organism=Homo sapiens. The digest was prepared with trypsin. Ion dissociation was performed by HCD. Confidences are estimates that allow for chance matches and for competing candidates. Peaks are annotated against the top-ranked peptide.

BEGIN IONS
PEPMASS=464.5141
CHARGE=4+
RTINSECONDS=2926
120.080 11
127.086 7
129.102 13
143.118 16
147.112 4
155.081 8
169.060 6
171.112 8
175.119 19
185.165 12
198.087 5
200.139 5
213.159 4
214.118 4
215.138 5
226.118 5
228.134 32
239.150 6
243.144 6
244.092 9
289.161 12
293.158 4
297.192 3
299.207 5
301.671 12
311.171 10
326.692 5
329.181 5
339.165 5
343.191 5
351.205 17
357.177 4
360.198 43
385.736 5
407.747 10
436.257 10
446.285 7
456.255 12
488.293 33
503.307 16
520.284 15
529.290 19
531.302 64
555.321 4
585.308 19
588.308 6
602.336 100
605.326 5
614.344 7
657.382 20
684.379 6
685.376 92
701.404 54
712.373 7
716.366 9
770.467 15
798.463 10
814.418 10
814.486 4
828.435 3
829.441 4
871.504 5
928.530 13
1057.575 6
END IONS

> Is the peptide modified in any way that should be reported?
Nope.

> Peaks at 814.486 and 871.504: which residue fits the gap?
That is a gap of 57.018, so it matches glycine (G) (residue mass 57.021).

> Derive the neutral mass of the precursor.
It comes to 1854.027 Da, via (m/z − 1.00728) × 4.

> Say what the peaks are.
ion	m/z
y1 +R	175.119
y2 +N	289.161
y3 +A	360.198
y4 +K	488.293
y5 +N	602.336
y5²⁺	301.671
y6 +V	701.404
y6²⁺	351.205
y7 +L	814.486
y7²⁺	407.747
y8 +G	871.504
y8²⁺	436.257
y9 +G	928.530
y10 +E	1057.575
y10²⁺	529.290
y12²⁺ +GL	614.344
b5	531.302
b7 +PG	685.376
b7²⁺	343.191
b8 +L	798.463
b14²⁺	684.379
y5-NH3	585.308
y5-NH3²⁺	293.158
y9-NH3²⁺	456.255
y10-H2O²⁺	520.284
b2-NH3	239.150
b2-NH3²⁺	120.080
a5	503.307
a7	657.382
a8	770.467
int. GP-CO	127.086
int. GL-CO	143.118
int. GP	155.081
int. GL	171.112
int. LV-CO	185.165
int. KA	200.139
int. LV	213.159
int. VN	214.118
int. GGL	228.134
int. NK	243.144
int. EGG	244.092
int. GLEG	357.177

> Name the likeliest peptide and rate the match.
  VRAFGPGLEGGLVNKANR, 99%

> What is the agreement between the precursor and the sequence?
The deviation from the calculated m/z of 464.5129 is +2.6 ppm.

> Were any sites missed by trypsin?
2 missed: after R2 and K15.